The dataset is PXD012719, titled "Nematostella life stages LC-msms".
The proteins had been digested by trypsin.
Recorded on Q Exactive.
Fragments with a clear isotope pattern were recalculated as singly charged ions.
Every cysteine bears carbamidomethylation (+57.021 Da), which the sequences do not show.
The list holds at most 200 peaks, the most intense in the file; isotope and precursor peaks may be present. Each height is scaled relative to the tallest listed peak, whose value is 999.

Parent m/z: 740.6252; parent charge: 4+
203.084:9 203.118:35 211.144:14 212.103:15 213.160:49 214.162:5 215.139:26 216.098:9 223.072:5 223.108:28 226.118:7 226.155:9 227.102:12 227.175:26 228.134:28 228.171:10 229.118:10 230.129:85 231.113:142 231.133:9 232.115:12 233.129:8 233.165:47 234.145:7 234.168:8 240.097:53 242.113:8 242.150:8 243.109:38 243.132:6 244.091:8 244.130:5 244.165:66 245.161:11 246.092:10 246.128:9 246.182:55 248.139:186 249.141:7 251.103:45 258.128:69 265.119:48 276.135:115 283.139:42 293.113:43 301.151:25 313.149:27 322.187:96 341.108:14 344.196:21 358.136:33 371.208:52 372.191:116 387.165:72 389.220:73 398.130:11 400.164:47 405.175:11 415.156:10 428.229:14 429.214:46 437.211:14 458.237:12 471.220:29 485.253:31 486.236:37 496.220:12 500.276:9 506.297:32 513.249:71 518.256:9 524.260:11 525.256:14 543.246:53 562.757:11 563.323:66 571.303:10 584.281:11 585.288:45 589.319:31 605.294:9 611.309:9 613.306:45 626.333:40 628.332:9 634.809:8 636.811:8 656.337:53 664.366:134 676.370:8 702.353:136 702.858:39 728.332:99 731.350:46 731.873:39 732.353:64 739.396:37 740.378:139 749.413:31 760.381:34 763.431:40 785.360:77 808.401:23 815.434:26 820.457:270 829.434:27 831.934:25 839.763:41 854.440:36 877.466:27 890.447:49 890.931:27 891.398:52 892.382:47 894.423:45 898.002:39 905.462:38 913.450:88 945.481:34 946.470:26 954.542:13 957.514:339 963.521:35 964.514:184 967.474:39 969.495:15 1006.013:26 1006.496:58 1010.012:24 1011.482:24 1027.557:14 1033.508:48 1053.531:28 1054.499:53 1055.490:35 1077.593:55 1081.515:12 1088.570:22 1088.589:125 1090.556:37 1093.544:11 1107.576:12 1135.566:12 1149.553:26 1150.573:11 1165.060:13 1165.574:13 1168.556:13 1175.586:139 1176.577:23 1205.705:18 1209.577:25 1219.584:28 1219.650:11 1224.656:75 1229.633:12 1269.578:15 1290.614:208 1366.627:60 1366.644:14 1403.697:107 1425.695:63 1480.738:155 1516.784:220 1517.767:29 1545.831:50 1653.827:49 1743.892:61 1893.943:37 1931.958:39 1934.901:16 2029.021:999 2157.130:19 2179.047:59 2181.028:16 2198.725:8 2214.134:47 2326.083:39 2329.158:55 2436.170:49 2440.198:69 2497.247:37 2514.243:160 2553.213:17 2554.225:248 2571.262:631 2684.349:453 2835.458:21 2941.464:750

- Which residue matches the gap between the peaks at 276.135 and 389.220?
  Gap of 113.085 observed, consistent with residue mass 113.084 for leucine or isoleucine (L/I).

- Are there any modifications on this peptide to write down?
  No modifications to list.

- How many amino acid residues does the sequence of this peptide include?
  28 residues in total.

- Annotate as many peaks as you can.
  216.098 is QD-CO internal | 226.155 is KP internal | 227.175 is IL internal | 228.134 is NI internal | 228.171 is y2-H2O | 229.118 is ID internal | 243.109 is GGQ internal | 244.091 is QD internal | 246.092 is MN internal | 246.182 is y2 | 248.139 is a2 | 249.141 is a2 13C | 276.135 is b2 | 301.151 is DGK internal | 358.136 is GGQD internal | 371.208 is b3-H2O | 372.191 is b3-NH3 | 389.220 is b3 | 400.164 is PGMN internal | 428.229 is b4-H2O | 429.214 is b4-NH3 | 485.253 is b5-H2O | 486.236 is b5-NH3 | 506.297 is y4 | 513.249 is PGMNI internal | 563.323 is y5 | 613.306 is b6-H2O | 626.333 is PGMNIL internal | 636.811 is y12-H2O(2+) | 664.366 is y6 | 702.353 is y13(2+) | 702.858 is y13(2+) 13C | 728.332 is b7-H2O | 763.431 is y7 | 785.360 is b8-H2O | 815.434 is y15(2+) | 820.457 is y8 | 913.450 is b9-H2O | 957.514 is y9 | 1006.013 is y19-H2O(2+) | 1006.496 is y19-NH3(2+) | 1011.482 is b10-NH3 | 1107.576 is y21(2+) | 1175.586 is y11 | 1290.614 is y12 | 1403.697 is y13 | 1425.695 is b14-H2O | 1516.784 is y14 | 1743.892 is y16 | 1931.958 is y18 | 2029.021 is y19 | 2157.130 is y20 | 2179.047 is b21-H2O | 2214.134 is y21 | 2329.158 is y22 | 2436.170 is b24-H2O | 2440.198 is y23-NH3 | 2514.243 is y24 | 2554.225 is y25-NH3 | 2571.262 is y25 | 2684.349 is y26

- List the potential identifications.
  QFLGGQDGKPGMNILIDSMHGVTGPYVK
Match confidence: 0.99

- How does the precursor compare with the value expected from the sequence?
  That is an error of -0.5 ppm, since the calculated m/z is 740.6256.